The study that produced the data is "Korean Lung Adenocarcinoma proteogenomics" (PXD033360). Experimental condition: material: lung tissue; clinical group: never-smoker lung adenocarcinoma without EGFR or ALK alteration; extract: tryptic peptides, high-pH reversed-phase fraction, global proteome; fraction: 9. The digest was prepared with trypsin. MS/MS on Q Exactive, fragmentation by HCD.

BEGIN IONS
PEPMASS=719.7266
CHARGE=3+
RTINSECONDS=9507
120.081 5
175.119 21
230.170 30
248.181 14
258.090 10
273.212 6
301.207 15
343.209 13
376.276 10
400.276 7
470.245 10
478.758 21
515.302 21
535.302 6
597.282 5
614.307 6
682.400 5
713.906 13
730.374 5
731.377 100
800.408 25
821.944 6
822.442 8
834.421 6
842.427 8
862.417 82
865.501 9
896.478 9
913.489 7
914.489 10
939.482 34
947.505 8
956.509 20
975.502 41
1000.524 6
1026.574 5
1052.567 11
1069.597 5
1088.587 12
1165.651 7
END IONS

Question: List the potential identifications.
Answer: {"[TMT6plex]-AVDTDMIILPC[Carbamidomethyl]LSRPAR": "99%"}

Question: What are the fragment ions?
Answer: 731.38: b5, 862.42: b6, 975.50: b7, 939.48: y8-NH3, 230.17: cleaved tag, 515.30: b3, 478.76: y8²⁺, 175.12: y1, 956.51: y8, 301.21: b1, 343.21: y3, 713.91: y12²⁺, 1088.59: b8, 1052.57: y9-NH3, 470.25: y8-NH3²⁺, 258.09: internal PC[Carbamidomethyl], 842.43: y7-NH3, 947.51: b15-H2O²⁺, 822.44: y14²⁺ M+1, 1165.65: y10-NH3, 400.28: b2, 834.42: a6, 535.30: y9²⁺, 273.21: a1, 614.31: internal PC[Carbamidomethyl]LSR, 821.94: y14²⁺, 1069.60: y9, 682.40: y6-NH3